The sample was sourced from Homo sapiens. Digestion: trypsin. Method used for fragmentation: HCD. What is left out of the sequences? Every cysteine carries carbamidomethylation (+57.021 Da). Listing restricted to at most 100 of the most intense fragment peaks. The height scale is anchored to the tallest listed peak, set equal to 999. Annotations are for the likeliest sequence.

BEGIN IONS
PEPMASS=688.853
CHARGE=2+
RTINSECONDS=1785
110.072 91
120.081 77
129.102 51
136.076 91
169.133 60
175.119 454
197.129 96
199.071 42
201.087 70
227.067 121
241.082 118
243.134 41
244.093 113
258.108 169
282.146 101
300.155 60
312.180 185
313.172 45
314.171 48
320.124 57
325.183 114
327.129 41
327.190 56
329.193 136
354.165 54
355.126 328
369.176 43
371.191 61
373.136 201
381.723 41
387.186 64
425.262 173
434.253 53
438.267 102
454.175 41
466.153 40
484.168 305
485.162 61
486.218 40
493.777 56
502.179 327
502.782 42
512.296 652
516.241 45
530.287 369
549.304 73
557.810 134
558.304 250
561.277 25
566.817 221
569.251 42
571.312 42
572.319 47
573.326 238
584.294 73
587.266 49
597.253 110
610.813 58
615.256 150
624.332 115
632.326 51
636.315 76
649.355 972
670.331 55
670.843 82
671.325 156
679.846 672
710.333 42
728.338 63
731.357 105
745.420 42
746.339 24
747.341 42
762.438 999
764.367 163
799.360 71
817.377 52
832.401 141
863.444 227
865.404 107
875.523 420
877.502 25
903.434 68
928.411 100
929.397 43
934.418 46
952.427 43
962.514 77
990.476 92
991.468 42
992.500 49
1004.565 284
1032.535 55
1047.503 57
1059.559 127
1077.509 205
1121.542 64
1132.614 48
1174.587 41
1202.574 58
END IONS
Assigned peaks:
175.119 y1
312.180 y2
425.262 y3
512.296 y4
649.355 y5
325.183 y5^2
762.438 y6
381.723 y6^2
875.523 y7
438.267 y7^2
1004.565 y8
502.782 y8^2
1132.614 y9
566.817 y9^2
624.332 y10^2
373.136 b3
502.179 b4
615.256 b5
728.338 b6
865.404 b7
952.427 b8
1202.574 b10
632.326 y5-NH3
745.420 y6-NH3
493.777 y8-H2O^2
557.810 y9-H2O^2
558.304 y9-NH3^2
227.067 b2-H2O
355.126 b3-H2O
484.168 b4-H2O
597.253 b5-H2O
710.333 b6-H2O
934.418 b8-H2O
1047.503 b9-H2O
587.266 a5
1174.587 a10
679.846 prec-H2O^2
243.134 int EI
244.093 int DQ
258.108 int QE
371.191 int QEI
486.218 int DQEI
110.072 Imm-H
Ranking:
  EDQEILHSLHR 99%
Formula: C58H93N19O20
Calculated mass: 1375.6844 Da
Intensity explained: 65%
Backbone bonds with an ion: 10 of 10
Species: Homo sapiens
Measured neutral mass: 1375.691 Da